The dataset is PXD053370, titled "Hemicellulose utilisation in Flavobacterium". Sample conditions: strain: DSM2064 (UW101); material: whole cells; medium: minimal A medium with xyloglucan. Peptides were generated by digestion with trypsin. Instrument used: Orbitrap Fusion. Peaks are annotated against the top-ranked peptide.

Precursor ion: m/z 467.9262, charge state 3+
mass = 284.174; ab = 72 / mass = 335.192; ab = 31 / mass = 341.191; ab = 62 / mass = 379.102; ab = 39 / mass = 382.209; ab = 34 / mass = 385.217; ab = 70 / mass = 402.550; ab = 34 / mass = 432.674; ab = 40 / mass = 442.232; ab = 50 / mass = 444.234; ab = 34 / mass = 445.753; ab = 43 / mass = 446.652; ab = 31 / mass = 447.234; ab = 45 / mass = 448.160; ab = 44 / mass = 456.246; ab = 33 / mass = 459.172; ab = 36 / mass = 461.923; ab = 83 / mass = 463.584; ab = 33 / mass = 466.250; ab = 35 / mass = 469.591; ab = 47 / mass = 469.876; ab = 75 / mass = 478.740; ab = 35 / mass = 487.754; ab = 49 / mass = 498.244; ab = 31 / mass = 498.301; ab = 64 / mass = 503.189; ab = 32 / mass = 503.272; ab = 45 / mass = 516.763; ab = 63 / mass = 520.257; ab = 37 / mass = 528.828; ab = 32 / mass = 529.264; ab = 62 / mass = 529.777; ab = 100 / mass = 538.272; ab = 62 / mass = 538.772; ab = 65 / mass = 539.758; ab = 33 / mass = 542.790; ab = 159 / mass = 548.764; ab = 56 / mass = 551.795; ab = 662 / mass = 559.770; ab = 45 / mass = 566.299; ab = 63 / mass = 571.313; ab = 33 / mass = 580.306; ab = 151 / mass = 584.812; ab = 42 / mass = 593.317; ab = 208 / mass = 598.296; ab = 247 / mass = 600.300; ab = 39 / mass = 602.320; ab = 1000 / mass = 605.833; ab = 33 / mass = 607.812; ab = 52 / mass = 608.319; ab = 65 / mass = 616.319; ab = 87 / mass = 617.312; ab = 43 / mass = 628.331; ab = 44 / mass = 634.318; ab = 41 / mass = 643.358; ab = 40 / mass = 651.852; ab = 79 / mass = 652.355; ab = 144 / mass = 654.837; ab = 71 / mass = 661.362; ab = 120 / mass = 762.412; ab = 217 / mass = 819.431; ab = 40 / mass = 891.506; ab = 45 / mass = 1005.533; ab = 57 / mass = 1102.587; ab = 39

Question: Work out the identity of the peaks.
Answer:
m/z 284.174: y2 +HK
m/z 385.217: y3 +T
m/z 498.301: y4 +I
m/z 661.362: y5 +Y
m/z 762.412: y6 +T
m/z 445.753: y7²⁺ +K
m/z 1005.533: y8 +D
m/z 503.272: y8²⁺
m/z 1102.587: y9 +P
m/z 551.795: y9²⁺
m/z 602.320: y10²⁺ +T
m/z 651.852: y11²⁺ +V
m/z 628.331: b11²⁺
m/z 643.358: y5-H2O
m/z 542.790: y9-H2O²⁺
m/z 593.317: y10-H2O²⁺
m/z 444.234: b8-NH3²⁺
m/z 461.923: precursor-H2O³⁺

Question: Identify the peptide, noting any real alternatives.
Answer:
#1 VVTPDKTYITHK | very high, 99%

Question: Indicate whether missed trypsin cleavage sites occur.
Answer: 1 missed, following K6.

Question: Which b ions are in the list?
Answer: b11.

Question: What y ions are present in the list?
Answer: y2, y3, y4, y5, y6, y7, y8, y9, y10 and y11.